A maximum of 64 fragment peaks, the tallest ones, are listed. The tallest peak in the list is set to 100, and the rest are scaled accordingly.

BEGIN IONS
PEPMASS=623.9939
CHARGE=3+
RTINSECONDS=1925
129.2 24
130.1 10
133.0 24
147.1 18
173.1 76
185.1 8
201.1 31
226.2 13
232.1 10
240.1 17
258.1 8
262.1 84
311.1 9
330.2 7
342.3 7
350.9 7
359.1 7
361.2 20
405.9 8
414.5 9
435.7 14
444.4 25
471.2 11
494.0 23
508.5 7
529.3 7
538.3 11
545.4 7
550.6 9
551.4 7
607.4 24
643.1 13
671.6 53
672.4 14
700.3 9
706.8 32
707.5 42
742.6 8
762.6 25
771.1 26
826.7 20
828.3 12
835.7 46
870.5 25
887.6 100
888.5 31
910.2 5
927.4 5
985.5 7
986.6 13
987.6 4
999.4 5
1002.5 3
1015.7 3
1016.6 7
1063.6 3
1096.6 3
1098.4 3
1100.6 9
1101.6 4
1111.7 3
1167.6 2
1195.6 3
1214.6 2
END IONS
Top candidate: SLEQAGALDDPNRGSLVK
Certainty: very high, 99%
Formula: C78H132N24O29 | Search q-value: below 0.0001 | From protein: Zinc finger and BTB domain containing 21 (Zbtb21, E9Q444) | Neutral mass: 1868.960 Da
What each peak is: 129.2 y1-H2O | 147.1 y1 | 173.1 a2 | 201.1 b2 | 342.3 y3-NH3 | 359.1 y3 | 435.7 y8(2+) | 529.3 b5 | 550.6 y10(2+) | 607.4 y11(2+) | 643.1 y12(2+) | 671.6 y13(2+) | 706.8 y14(2+) | 771.1 y15(2+) | 835.7 y16(2+) | 870.5 y8 | 985.5 y9 | 1100.6 y10 | 1101.6 y10 isotope | 1195.6 y11-H2O

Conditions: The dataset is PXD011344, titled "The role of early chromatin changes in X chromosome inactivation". This one is from Mus musculus. Digestion of the proteins employed trypsin. Instrument: Orbitrap Fusion (fragmentation by HCD). Expect fragment mass errors of up to 0.5 m/z.